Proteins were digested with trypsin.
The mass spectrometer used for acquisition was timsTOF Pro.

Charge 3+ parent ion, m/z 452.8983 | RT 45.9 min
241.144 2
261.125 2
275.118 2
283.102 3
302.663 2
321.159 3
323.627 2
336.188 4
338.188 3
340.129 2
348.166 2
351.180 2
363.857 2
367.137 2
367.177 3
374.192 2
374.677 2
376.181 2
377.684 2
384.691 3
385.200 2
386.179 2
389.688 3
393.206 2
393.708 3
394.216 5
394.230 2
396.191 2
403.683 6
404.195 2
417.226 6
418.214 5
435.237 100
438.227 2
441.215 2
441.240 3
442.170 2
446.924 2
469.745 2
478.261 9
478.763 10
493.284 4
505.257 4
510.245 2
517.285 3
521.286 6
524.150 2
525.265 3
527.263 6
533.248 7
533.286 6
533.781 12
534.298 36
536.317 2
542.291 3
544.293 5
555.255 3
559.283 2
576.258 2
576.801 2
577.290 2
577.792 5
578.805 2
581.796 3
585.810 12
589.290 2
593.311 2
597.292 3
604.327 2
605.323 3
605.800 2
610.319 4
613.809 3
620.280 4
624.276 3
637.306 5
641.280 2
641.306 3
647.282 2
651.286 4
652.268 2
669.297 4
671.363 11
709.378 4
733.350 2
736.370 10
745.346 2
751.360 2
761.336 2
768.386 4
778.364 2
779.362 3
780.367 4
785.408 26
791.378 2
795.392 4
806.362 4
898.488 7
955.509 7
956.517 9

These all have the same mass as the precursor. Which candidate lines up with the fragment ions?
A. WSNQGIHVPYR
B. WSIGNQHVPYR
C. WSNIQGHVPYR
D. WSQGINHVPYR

D; WSQGINHVPYR.

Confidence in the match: 0.99
Labelled peaks:
y3+	435.24
y4+	534.30
y6+	785.41
y9-NH3++	533.78
y10++	585.81
y5+	671.36
y8++ isotope	478.76
y8++	478.26
y8+	955.51
y7+	898.49
b7-NH3++	403.68
y3-H2O+	417.23
y3-NH3+	418.21
y5++	336.19
b6-NH3+	669.30
b7-NH3+	806.36
y6-NH3+	768.39
y2+	338.19
b5-NH3+	555.26
y2-NH3+	321.16
y6-NH3++	384.69
y4-NH3+	517.29
y9++	542.29
y7-NH3++	441.24
y8-NH3++	469.75
internal-NHV	351.18
y10-H2O++	576.80
y10-NH3++	577.29
internal-PY	261.13
y6++	393.21
b4-NH3+	442.17